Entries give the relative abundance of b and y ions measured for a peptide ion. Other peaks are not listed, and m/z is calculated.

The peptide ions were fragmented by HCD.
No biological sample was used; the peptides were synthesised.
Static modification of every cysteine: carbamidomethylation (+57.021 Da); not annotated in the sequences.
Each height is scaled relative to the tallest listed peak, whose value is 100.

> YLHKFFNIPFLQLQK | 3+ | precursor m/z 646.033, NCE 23
147.11	5	y1
275.17	1	y2
277.15	5	b2
388.26	1	y3
414.21	4	b3
437.26	79	y7 2+
475.75	7	b7 2+
493.81	3	y8 2+
516.31	4	y4
532.29	81	b8 2+
542.31	1	b4
580.82	7	b9 2+
629.40	7	y5
654.35	4	b10 2+
710.89	2	b11 2+
761.94	2	y12 2+
774.92	1	b12 2+
776.47	10	y6
830.47	15	y13 2+
831.46	6	b13 2+
836.45	2	b6
873.52	100	y7
895.49	3	b14 2+
950.49	9	b7
1063.57	25	b8

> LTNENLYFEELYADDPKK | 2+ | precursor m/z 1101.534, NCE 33
147.11	6	y1
215.14	8	b2
275.21	6	y2
329.18	9	b3
372.26	100	y3
458.22	14	b4
487.29	20	y4
572.27	23	b5
602.31	13	y5
673.35	26	y6
685.35	18	b6
836.41	29	y7
848.41	2	b7
949.50	18	y8
994.47	1	y16 2+
1078.54	22	y9
1207.58	29	y10
1253.57	2	b10
1354.65	53	y11
1517.72	37	y12
1630.80	9	y13
1744.84	4	y14

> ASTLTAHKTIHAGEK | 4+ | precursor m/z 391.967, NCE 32
147.11	100	y1
159.08	40	b2
276.16	26	y2
333.18	74	y3
364.54	25	y10 3+
404.21	54	y4
510.78	74	y9 2+
541.27	60	y5
546.30	40	y10 2+
596.83	84	y11 2+
653.37	30	y12 2+
755.40	67	y7
883.50	58	y8

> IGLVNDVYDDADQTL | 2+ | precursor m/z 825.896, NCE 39
132.10	63	y1
171.11	59	b2
233.15	86	y2
284.20	100	b3
383.27	19	b4
497.31	11	b5
612.34	32	b6
711.40	20	b7
1104.52	11	b10

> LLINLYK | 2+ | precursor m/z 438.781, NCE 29
147.11	8	y1
227.18	27	b2
310.18	29	y2
325.70	1	y5 2+
423.26	14	y3
454.30	6	b4
537.30	25	y4
650.39	100	y5
763.47	39	y6

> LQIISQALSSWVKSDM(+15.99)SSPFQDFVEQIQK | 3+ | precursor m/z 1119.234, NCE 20
147.11	14	y1
242.15	100	b2
275.17	17	y2
355.23	72	b3
468.32	26	b4
516.31	12	y4
555.35	13	b5
645.36	21	y5
683.41	8	b6
689.85	45	y11 2+
733.37	13	y12 2+
754.45	32	b7
850.40	10	y14 2+
867.53	14	b8
891.49	9	y7
945.99	15	b17 2+
951.43	8	y16 2+
989.50	28	b18 2+
1006.52	33	y8
1015.48	31	y17 2+
1065.01	21	y18 2+
1111.56	29	b20 2+
1134.58	11	y9
1158.05	16	y19 2+
1227.67	8	b11
1245.09	55	y21 2+
1281.65	9	y10
1301.63	35	y22 2+
1306.64	15	b23 2+
1337.15	26	y23 2+
1356.17	17	b24 2+
1378.70	44	y11
1401.18	19	y24 2+
1420.69	9	b25 2+
1444.69	57	y25 2+
1465.73	12	y12
1484.72	13	b26 2+
1557.78	57	y27 2+